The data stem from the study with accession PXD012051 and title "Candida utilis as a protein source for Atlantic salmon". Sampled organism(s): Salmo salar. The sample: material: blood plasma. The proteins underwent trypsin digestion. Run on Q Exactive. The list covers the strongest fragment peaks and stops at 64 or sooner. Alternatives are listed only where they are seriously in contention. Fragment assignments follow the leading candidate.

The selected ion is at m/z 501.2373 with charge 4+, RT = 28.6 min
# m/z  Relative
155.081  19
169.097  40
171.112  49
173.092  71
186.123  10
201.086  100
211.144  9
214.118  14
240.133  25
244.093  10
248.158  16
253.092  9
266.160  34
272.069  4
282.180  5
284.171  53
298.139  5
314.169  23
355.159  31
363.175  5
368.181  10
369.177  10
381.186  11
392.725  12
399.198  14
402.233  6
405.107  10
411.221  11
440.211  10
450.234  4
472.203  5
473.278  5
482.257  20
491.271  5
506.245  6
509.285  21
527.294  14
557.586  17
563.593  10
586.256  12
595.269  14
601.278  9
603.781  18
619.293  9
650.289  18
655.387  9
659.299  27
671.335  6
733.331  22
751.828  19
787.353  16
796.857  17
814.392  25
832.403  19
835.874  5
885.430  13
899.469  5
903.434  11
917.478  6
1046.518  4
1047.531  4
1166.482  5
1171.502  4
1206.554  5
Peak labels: [(284.17, "y2"), (399.20, "y3"), (527.29, "y4"), (655.39, "y5"), (917.48, "y7"), (1046.52, "y8"), (1206.55, "y9"), (603.78, "y9++"), (563.59, "y14+++"), (601.28, "y15+++"), (201.09, "b2"), (314.17, "b3"), (411.22, "b4"), (482.26, "b5"), (266.16, "y2-H2O"), (381.19, "y3-H2O"), (509.29, "y4-H2O"), (392.73, "y6-H2O++"), (899.47, "y7-H2O"), (450.23, "y7-H2O++"), (595.27, "y9-NH3++"), (659.30, "y10-NH3++"), (751.83, "y12-H2O++"), (787.35, "y13-H2O++"), (835.87, "y14-H2O++"), (173.09, "a2"), (169.10, "int(PA)"), (211.14, "int(LP)"), (240.13, "int(PAA)"), (244.09, "int(DQ)"), (253.09, "int(DH)"), (282.18, "int(LPA)"), (355.16, "int(PAAD)"), (405.11, "int(C[+57.0215]ED)")]
Leading candidate: AELPAADQC[+57.0215]EDFKKDHK
Confidence: very strong, 99%
Other contenders: none in contention
Modified residues: carbamidomethylation on C9
Molecular formula: C85H132N24O30S
Calculated monoisotopic mass: 2000.9262 Da
Cleavages seen: 11 of 16